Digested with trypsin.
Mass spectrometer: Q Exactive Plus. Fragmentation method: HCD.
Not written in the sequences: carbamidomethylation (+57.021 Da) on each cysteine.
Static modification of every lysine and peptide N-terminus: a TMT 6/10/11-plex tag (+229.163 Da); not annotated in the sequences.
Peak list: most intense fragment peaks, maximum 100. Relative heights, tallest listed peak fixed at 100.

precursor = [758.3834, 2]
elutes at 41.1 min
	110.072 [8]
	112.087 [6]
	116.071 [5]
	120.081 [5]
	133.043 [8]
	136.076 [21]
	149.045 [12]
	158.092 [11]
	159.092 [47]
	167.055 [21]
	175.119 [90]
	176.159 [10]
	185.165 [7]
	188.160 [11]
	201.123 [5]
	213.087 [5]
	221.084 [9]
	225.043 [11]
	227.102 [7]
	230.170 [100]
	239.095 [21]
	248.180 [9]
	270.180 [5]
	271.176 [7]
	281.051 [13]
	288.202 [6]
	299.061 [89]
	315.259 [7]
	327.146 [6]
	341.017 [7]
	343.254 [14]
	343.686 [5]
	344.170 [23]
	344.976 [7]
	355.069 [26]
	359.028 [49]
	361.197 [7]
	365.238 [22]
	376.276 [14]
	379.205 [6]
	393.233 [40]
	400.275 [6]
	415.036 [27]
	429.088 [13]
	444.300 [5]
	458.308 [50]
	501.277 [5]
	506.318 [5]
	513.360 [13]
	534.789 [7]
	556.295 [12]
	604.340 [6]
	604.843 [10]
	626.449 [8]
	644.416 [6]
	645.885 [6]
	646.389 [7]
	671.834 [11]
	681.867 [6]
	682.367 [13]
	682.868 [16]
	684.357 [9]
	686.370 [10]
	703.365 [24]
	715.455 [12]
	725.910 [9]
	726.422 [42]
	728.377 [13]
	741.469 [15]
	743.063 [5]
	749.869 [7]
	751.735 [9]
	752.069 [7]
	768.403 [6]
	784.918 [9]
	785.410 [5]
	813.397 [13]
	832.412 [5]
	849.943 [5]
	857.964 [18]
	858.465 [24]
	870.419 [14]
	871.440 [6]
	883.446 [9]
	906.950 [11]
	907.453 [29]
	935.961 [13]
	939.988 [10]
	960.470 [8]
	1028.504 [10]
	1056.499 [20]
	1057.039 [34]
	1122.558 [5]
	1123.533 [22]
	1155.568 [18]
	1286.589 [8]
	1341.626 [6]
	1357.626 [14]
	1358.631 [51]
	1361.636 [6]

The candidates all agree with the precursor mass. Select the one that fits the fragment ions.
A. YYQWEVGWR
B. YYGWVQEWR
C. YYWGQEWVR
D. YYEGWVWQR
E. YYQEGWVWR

The answer is YYQEGWVWR, option E. Matching the b and y ions to the spectrum gives 11 for A, 8 for B, 7 for C, 6 for D and 13 for E.

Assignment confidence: 99%
Ion assignments:
175.119 y1 +R
361.197 y2 +W
703.365 y5 +GWV
832.412 y6 +E
960.470 y7 +Q
1123.533 y8 +Y
393.233 b1 +Y
556.295 b2 +Y
684.357 b3 +Q
813.397 b4 +E
870.419 b5 +G
1056.499 b6 +W
1155.568 b7 +V
158.092 y1-NH3
344.170 y2-NH3
365.238 a1
1028.504 a6
749.869 precursor-NH3^2
112.087 Imm-R-NH3
136.076 Imm-Y
159.092 Imm-W
230.170 whole tag